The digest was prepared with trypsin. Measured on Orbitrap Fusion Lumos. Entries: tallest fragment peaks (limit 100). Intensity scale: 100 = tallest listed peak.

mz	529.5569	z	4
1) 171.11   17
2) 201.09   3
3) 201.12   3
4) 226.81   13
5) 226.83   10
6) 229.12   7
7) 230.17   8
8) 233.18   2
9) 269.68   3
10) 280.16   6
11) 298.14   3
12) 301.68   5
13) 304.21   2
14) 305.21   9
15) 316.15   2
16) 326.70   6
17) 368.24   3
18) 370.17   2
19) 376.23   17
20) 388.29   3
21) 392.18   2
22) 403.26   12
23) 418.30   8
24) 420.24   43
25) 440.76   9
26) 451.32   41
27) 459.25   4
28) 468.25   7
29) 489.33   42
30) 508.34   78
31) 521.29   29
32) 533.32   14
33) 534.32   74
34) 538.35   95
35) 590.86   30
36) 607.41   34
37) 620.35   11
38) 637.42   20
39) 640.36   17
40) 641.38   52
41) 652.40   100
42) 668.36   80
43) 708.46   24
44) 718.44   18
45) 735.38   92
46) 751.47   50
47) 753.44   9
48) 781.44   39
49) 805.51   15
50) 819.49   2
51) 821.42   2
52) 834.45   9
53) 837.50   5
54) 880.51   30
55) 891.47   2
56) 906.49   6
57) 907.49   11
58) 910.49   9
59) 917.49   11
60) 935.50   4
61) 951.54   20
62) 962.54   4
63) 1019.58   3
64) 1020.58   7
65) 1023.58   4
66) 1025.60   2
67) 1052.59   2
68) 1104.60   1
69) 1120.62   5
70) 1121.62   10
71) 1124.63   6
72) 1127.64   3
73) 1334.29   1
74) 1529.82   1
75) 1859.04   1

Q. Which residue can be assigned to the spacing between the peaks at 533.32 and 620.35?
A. That is a gap of 87.03, so it matches serine (S) (residue mass 87.03).

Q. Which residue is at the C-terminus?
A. Arginine, written R.

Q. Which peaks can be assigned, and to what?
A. 368.24: y4++, 534.32: y7++, 590.86: y8++, 641.38: y9++, 420.24: b1, 533.32: b2, 620.35: b3, 735.38: b4, 834.45: b5, 935.50: b6, 917.49: b6-H2O, 962.54: b13-NH3++, 298.14: internal-LSD-H2O, 316.15: internal-LSD, 305.21: whole tag

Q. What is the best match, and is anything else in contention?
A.
1. (+304.21)-DLSDVTLGQFAGK(+304.21)R [99%]

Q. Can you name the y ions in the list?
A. y4, y7, y8 and y9.